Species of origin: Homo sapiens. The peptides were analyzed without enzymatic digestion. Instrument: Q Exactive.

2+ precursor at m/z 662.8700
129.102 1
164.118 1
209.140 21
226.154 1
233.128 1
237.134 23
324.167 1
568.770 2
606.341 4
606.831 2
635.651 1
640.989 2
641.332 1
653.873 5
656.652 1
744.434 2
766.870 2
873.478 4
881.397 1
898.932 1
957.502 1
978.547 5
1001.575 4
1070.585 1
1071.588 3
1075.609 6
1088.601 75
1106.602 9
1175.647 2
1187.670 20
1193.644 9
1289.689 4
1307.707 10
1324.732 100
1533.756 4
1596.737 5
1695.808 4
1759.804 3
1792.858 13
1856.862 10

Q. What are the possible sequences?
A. HVSKERIQQSL - secure

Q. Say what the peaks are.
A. 744.434 -> y6, 873.478 -> y7, 1001.575 -> y8, 1088.601 -> y9, 1187.670 -> y10, 237.134 -> b2, 324.167 -> b3, 978.547 -> b8, 1106.602 -> b9, 1193.644 -> b10, 1070.585 -> y9-H2O, 1071.588 -> y9-NH3, 209.140 -> a2, 653.873 -> prec-H2O²⁺, 1324.732 -> prec

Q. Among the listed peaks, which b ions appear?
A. b2, b3, b8, b9 and b10.